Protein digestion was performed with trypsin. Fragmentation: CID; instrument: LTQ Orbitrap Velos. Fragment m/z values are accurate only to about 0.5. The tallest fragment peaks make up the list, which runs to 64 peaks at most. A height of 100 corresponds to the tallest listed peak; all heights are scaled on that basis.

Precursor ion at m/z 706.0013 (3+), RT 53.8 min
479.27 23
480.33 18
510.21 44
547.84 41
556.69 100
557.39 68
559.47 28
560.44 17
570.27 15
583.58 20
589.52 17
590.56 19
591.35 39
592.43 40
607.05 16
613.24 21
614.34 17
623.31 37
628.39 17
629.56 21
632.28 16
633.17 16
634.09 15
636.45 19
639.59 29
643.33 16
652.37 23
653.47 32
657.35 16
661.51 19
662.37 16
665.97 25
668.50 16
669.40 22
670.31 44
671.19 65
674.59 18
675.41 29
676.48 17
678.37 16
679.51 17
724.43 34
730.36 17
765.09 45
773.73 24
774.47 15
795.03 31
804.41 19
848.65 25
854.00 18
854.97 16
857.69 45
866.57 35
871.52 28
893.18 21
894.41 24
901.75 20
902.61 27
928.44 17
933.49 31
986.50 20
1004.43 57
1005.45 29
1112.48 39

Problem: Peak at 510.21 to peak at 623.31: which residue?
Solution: It works out to 113.10, which fits leucine or isoleucine (L/I) (residue mass 113.08).

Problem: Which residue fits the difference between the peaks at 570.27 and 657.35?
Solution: Subtraction gives 87.08, which matches the residue mass of serine (S) (87.03).

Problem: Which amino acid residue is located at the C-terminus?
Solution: It is lysine (K).

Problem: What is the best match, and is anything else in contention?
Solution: EALAGQSFEAPSGFTLTM[Oxidation]DK [99%]

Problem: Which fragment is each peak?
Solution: 510.21 [y4], 623.31 [y5], 724.43 [y6], 871.52 [y7], 928.44 [y8], 1112.48 [y10], 556.69 [y10++], 592.43 [y11++], 730.36 [y13++], 866.57 [y16++], 570.27 [b6], 657.35 [b7], 804.41 [b8], 933.49 [b9], 1004.43 [b10], 795.03 [b16-H2O++], 1005.45 [b10 iso1]

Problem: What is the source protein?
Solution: Urea ABC transporter, periplasmic protein (urtA, Q88DI4), residues 349 to 368.

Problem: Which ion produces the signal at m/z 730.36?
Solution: What appears at m/z 730.36 is y13++, namely the last 13 residues (FEAPSGFTLTMDK), charge 2+.

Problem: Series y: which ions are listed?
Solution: y4, y5, y6, y7, y8, y10, y11, y13 and y16.